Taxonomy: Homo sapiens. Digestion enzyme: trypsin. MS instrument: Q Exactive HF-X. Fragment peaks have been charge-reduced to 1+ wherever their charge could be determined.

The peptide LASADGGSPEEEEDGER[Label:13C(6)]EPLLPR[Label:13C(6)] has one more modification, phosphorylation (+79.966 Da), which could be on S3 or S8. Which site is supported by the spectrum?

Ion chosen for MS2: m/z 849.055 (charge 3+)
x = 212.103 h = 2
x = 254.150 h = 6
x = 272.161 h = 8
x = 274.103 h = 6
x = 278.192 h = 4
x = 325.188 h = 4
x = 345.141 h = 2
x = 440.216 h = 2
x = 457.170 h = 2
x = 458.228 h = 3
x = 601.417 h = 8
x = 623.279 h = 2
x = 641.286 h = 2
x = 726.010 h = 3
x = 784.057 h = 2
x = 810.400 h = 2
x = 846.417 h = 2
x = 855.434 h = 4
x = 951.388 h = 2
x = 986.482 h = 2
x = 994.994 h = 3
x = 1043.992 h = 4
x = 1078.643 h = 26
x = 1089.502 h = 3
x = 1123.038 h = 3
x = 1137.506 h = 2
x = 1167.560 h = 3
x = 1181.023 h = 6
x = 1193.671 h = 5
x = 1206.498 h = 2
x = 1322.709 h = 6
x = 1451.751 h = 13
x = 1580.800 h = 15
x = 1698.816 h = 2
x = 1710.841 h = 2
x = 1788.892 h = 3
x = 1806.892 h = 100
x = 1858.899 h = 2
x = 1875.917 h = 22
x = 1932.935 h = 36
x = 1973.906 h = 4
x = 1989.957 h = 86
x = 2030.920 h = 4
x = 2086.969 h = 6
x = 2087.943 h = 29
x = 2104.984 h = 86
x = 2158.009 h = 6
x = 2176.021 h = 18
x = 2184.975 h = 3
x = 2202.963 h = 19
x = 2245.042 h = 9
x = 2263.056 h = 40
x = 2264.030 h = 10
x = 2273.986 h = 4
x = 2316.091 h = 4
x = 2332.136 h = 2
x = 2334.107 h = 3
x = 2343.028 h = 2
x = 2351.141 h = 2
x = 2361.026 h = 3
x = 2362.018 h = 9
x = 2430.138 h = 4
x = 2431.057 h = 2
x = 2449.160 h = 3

Supporting ion data: b3 at 272.161, y18 at 2087.943 and y19 at 2202.963. Fit: S8, not S3. S8 carries the modification: LASADGGS[Phospho]PEEEEDGER[Label:13C(6)]EPLLPR[Label:13C(6)].

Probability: 0.99
Peaks accounted for:
| m/z | ion |
|---|---|
| 254.150 | b3-H2O |
| 272.161 | b3 |
| 274.103 | internal SAD |
| 278.192 | y2 |
| 325.188 | b4-H2O |
| 345.141 | internal ASAD |
| 440.216 | b5-H2O |
| 458.228 | b5 |
| 601.417 | y5 |
| 641.286 | b8-H3PO4 |
| 846.417 | y14-H2O(2+) |
| 855.434 | y14(2+) |
| 1078.643 | y9 |
| 1137.506 | y20(2+) |
| 1167.560 | y22-H3PO4(2+) |
| 1181.023 | y21(2+) |
| 1193.671 | y10 |
| 1322.709 | y11 |
| 1451.751 | y12 |
| 1580.800 | y13 |
| 1788.892 | y15-H2O |
| 1806.892 | y15 |
| 1875.917 | y16-H3PO4 |
| 1932.935 | y17-H3PO4 |
| 1973.906 | y16 |
| 1989.957 | y18-H3PO4 |
| 2030.920 | y17 |
| 2087.943 | y18 |
| 2104.984 | y19-H3PO4 |
| 2176.021 | y20-H3PO4 |
| 2184.975 | y19-H2O |
| 2202.963 | y19 |
| 2263.056 | y21-H3PO4 |
| 2273.986 | y20 |
| 2334.107 | y22-H3PO4 |
| 2343.028 | y21-H2O |
| 2361.026 | y21 |